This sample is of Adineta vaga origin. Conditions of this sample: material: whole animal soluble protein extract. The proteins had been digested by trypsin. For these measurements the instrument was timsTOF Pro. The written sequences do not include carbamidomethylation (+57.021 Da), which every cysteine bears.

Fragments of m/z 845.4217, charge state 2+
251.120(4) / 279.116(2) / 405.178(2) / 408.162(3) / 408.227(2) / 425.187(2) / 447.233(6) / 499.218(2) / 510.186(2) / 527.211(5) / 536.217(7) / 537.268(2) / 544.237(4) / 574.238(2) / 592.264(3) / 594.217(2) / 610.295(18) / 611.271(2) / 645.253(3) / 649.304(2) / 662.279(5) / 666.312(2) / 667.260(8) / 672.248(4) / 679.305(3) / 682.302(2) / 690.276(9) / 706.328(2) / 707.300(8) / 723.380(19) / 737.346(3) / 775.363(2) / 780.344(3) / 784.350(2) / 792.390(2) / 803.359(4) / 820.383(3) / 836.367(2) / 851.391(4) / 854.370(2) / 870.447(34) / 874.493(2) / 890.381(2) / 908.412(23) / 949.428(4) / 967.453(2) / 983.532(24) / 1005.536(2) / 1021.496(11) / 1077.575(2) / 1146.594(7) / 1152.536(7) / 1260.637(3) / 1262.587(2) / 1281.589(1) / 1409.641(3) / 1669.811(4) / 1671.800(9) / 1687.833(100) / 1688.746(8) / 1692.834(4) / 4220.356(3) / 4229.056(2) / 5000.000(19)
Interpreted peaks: 447.233 y4; 527.211 b5-NH3; 544.237 b5; 610.295 y5; 679.305 a6; 690.276 b6-NH3; 707.300 b6; 723.380 y6; 792.390 a7; 803.359 b7-NH3; 820.383 b7; 870.447 y7; 967.453 b8; 983.532 y8; 1146.594 y9; 1260.637 y10
Putative IDs: {"LSDNNYLFLYNSAR": 0.99}
Modifications: none
Calculated mass: 1688.8158 Da
Precursor mass error: +7.7 ppm
Bond coverage: 7 of 13
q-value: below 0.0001
Precursor neutral mass: 1688.829 Da
Probably co-isolated: MFEQMIGNAEEFNK [z=2] - 279.116 b2; 408.162 b3; 408.227 y3; 536.217 b4; 537.268 y4; 666.312 y5; 667.260 b5; 737.346 y6; 780.344 b6; 851.391 y7; 908.412 y8; 1021.496 y9; 1152.536 y10; 1409.641 y12